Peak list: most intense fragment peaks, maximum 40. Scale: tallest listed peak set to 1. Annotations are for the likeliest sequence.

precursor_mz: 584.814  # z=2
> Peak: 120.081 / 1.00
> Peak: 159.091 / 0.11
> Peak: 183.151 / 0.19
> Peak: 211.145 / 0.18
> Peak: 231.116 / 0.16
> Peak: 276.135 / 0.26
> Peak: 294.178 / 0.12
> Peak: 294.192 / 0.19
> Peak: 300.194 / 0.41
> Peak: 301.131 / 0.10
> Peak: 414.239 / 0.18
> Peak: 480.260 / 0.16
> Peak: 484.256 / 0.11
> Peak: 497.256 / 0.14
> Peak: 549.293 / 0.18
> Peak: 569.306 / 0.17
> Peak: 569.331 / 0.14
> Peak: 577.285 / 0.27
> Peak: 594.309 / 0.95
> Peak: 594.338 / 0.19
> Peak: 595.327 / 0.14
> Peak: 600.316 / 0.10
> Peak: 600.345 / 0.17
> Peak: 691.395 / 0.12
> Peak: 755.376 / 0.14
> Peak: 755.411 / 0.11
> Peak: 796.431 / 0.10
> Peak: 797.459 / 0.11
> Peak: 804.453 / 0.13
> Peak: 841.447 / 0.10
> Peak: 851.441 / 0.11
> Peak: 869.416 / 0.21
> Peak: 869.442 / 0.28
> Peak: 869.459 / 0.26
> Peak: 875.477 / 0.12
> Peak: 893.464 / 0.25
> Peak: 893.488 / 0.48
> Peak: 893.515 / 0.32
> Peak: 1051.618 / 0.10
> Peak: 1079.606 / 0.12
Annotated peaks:
569.331 → y5
893.515 → y8 +PRA
600.316 → b5
796.431 → b7 +VP
893.464 → b8 +P
875.477 → b8-H2O
Candidate: QM(+15.99)PRAVPPTR
Confidence in the match: 0.80
Other candidates: MLQNIFSSTK (0.05); something unlisted (0.15)

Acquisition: Biological source: Mus musculus. Protein cleavage by trypsin. Which instrument? TripleTOF 5600.